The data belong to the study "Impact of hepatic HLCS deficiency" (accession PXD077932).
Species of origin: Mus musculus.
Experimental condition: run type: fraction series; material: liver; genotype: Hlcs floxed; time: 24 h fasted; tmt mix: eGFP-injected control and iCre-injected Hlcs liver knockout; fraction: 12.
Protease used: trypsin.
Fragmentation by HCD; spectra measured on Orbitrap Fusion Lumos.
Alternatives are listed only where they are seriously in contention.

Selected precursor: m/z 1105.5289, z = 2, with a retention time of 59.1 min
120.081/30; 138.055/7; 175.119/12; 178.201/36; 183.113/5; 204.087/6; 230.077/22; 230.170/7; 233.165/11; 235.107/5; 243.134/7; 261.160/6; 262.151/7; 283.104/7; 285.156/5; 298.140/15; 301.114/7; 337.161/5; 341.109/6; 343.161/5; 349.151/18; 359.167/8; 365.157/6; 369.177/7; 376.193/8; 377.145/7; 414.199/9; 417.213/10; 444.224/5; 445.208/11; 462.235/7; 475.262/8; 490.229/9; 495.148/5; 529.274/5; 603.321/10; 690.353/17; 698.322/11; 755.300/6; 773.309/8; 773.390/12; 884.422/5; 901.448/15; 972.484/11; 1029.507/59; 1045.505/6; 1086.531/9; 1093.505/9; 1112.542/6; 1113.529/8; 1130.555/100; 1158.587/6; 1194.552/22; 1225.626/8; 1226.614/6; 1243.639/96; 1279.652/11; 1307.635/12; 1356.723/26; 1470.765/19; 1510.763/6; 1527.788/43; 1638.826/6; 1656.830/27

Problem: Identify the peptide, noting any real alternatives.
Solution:
1. GGDFLEGNIITGAQM[+15.9949]SQVNSR (99%)

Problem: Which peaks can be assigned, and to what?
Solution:
- y1, 175.119
- y2, 262.151
- y3, 376.193
- y4, 475.262
- y5, 603.321
- y6, 690.353
- y10, 1093.505
- y11, 1194.552
- y12, 1307.635
- b3, 230.077
- b4, 377.145
- b5, 490.229
- y3-NH3, 359.167
- y7-CH4SO, 773.390
- y8-CH4SO, 901.448
- y9-CH4SO, 972.484
- y10-CH4SO, 1029.507
- y11-CH4SO, 1130.555
- y12-CH4SO, 1243.639
- y13-CH4SO, 1356.723
- y14-CH4SO, 1470.765
- y15-CH4SO, 1527.788
- y16-CH4SO, 1656.830
- b8-NH3, 773.309
- a4, 349.151
- a5, 462.235
- int(EGN-H2O), 283.104
- int(GNI), 285.156
- int(EGN), 301.114
- int(LEGN), 414.199
- imm(F), 120.081

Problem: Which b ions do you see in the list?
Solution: b3, b4 and b5.

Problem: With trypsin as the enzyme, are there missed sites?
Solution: None were missed.